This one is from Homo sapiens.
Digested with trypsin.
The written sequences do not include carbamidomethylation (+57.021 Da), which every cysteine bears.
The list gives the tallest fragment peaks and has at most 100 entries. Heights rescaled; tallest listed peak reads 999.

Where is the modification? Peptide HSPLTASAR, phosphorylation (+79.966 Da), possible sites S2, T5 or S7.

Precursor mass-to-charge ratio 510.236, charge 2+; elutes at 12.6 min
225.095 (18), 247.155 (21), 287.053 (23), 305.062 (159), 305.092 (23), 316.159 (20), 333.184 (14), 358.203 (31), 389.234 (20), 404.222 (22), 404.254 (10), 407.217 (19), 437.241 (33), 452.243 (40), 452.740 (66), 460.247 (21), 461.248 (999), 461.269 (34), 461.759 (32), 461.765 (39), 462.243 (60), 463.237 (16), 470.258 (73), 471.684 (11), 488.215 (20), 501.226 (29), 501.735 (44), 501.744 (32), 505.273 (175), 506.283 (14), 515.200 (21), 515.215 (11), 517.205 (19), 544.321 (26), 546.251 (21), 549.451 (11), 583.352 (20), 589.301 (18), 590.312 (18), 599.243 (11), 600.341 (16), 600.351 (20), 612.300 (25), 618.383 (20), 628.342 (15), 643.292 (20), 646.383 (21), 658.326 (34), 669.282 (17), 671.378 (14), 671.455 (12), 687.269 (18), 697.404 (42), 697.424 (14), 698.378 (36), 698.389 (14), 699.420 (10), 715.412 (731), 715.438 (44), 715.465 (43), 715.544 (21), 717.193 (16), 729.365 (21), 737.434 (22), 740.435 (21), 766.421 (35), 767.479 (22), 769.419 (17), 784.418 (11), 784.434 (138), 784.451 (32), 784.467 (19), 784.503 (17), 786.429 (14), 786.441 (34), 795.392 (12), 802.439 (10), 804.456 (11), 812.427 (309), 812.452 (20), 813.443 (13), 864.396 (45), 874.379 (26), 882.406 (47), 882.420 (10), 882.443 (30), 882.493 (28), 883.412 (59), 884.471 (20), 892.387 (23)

The modification resides on S2; written in full, HS[Phospho]PLTASAR. Ion(s) b2 at 305.062, y5 at 505.273 and y7 at 715.412: match for S2, no match for T5. A modification at S2 accounts for b2 at 305.062, y5 at 505.273 and y7 at 715.412, whereas one at S7 does not.

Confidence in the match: confident
Fragment assignments:
mz,ion
287.053,b2-18
305.062,b2
316.159,y3-17
333.184,y3
358.203,y7(2+)
404.222,y4
461.248,parent-98(2+)
470.258,internal PLTAS
501.226,parent-18(2+)
505.273,y5
515.200,b4
589.301,b6-98
600.351,y6-18
669.282,b6-18
697.404,y7-18
698.378,y7-17
715.412,y7
784.434,y8-98
864.396,y8-18
882.406,y8